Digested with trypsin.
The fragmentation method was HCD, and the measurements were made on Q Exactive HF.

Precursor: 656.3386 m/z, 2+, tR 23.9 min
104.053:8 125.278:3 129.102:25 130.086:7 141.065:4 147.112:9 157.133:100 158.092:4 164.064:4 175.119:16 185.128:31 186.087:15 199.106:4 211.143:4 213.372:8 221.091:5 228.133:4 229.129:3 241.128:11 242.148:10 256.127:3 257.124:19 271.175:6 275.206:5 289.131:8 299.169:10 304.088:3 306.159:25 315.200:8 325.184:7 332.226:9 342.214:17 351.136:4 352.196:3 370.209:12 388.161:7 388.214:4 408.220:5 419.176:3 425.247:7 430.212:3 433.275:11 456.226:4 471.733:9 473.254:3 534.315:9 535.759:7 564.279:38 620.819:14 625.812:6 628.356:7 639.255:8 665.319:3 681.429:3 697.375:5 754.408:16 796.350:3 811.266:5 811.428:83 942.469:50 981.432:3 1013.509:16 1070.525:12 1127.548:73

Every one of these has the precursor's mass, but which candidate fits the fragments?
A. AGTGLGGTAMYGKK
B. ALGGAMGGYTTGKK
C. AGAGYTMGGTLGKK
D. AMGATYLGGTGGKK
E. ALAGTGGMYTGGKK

Option B.

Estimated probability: 99%
Ion assignments:
- a(2), 157.133
- y(8), 811.428
- y(12), 1127.548
- y(9), 942.469
- y(12)^2, 564.279
- b(2), 185.128
- y(1)-H2O, 129.102
- a(5), 342.214
- y(7), 754.408
- y(10), 1013.509
- internal GGA, 186.087
- y(13)^2, 620.819
- b(5), 370.209
- y(11), 1070.525
- y(4), 433.275
- b(4), 299.169
- b(3), 242.148
- y(5), 534.315
- y(9)^2, 471.733
- y(3), 332.226
- y(1), 147.112
- imm(M), 104.053
- y(3)-NH3, 315.200
- y(1)-NH3, 130.086
- y(11)^2, 535.759
- a(4), 271.175
- y(6), 697.375
- internal GY, 221.091
- y(2), 275.206
- internal LGG, 228.133
- internal TTGK, 388.214
- b(5)-H2O, 352.196